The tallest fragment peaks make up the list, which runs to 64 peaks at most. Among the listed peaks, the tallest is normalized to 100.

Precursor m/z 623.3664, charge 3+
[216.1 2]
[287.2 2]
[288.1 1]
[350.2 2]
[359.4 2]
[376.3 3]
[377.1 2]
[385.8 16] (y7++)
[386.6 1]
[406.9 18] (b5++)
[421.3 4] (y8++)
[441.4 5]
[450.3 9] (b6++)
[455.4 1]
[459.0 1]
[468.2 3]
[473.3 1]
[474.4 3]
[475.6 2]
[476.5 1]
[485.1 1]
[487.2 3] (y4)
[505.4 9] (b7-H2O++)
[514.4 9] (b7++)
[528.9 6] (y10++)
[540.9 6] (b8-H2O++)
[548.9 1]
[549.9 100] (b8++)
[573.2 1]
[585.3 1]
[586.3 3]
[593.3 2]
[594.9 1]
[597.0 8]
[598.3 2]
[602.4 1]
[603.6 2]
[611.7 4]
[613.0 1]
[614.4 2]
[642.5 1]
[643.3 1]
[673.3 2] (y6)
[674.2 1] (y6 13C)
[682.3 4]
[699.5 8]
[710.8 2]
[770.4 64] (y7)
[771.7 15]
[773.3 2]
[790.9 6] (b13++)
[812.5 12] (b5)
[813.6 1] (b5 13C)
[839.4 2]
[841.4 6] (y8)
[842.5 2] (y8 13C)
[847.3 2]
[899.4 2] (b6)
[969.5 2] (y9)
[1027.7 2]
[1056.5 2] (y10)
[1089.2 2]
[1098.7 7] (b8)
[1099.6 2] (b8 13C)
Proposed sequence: (tmt)-ELNLLSQAPSVQALR (high)
Chemical formula: C79[13C]4H143N22[15N]O25; Monoisotopic mass: 1867.0730 Da; Precursor mass error: +2.3 ppm; Share of listed intensity explained: 73%; Bonds covered: 7 of 14; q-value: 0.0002; Order taken from the database: E1-L5, S10-V11, Q12-A13, L14-R15

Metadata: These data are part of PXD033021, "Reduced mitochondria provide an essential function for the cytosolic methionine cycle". Source species: Paratrimastix pyriformis. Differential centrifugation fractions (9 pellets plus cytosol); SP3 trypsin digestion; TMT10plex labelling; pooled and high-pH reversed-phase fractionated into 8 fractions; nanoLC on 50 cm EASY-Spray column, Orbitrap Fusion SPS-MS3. Recorded for this sample: material: cells; tmt channels: differential centrifugation subcellular fractions (LOPIT). Proteolytic enzyme: trypsin. The instrument in this experiment was Orbitrap Fusion; ions were fragmented by CID. Expect fragment mass errors of up to 0.5 m/z.